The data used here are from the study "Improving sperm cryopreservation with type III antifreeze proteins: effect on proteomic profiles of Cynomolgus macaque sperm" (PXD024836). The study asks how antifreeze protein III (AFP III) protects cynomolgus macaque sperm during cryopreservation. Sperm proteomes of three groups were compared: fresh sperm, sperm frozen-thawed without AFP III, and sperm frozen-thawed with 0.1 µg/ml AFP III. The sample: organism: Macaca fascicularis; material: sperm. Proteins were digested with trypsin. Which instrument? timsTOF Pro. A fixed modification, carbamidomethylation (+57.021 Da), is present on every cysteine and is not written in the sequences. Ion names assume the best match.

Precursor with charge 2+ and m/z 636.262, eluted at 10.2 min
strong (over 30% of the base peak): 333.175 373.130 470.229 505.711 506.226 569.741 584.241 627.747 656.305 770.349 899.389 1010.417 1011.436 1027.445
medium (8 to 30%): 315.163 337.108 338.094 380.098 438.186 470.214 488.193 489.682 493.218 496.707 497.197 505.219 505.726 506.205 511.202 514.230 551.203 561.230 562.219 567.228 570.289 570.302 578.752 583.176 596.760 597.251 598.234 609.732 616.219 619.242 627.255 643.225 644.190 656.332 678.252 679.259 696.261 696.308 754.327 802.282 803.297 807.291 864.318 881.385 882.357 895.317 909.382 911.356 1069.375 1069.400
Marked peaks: y3 +EGK 333.175 | y4 +H 470.229 | y5 +W 656.305 | y6 +N 770.349 | y7 +E 899.389 | y8 +Q 1027.445 | y8^2+ 514.230 | y9^2+ +E 578.752 | b3 +DEQ 373.130 | b5 +EN 616.219 | b6 +W 802.282 | y3-18 315.163 | y7-18 881.385 | y7-17 882.357 | y8-17 1010.417 | y8-18^2+ 505.219 | y8-17^2+ 505.711 | y9-18^2+ 569.741 | p-18^2+ 627.255 | p-17^2+ 627.747 | internal NWH 438.186 | internal ENWH 567.228
Potential peptides:
1. DEQENWHEGK	secure
Mods: none
Theoretical neutral mass: 1270.5214 Da
Intensity explained: 56%
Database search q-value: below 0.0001
Observed mass: 1270.509 Da
Stretches of unproven order: E8-K10